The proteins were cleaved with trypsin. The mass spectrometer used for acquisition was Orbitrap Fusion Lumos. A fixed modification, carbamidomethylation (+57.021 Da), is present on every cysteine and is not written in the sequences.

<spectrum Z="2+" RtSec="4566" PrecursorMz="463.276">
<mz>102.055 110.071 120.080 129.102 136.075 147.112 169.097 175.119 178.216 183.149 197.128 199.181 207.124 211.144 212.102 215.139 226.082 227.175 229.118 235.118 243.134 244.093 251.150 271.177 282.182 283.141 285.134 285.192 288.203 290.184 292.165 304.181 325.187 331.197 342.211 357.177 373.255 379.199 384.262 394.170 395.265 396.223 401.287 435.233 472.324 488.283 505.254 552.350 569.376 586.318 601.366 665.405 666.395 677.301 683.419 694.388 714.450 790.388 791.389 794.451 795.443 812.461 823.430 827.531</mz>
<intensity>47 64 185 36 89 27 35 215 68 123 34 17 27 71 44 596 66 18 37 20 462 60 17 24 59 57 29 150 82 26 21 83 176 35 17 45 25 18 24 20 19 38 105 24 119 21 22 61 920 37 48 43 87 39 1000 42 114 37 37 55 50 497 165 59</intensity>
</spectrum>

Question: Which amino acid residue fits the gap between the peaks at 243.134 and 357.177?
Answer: Gap of 114.043 observed, consistent with residue mass 114.043 for asparagine (N).

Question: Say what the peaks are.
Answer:
- 175.12: y1 +R
- 288.20: y2 +L
- 401.29: y3 +L
- 472.32: y4 +A
- 569.38: y5 +P
- 285.19: y5++
- 683.42: y6 +N
- 342.21: y6++
- 812.46: y7 +E
- 243.13: b2 +IE
- 357.18: b3 +N
- 271.18: y2-NH3
- 384.26: y3-NH3
- 552.35: y5-NH3
- 666.40: y6-NH3
- 794.45: y7-H2O
- 215.14: a2
- 169.10: int. PA
- 199.18: int. LL-CO
- 212.10: int. NP
- 226.08: int. EN-H2O
- 227.18: int. LL
- 244.09: int. EN
- 282.18: int. PAL
- 283.14: int. NPA
- 395.27: int. PALL
- 396.22: int. NPAL
- 102.06: immonium E

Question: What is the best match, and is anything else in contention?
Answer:
1) IENPALLR (confidence 0.99)

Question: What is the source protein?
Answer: NADH dehydrogenase [ubiquinone] 1 beta subcomplex subunit 4 (NDUFB4, O95168), residues 60 to 67.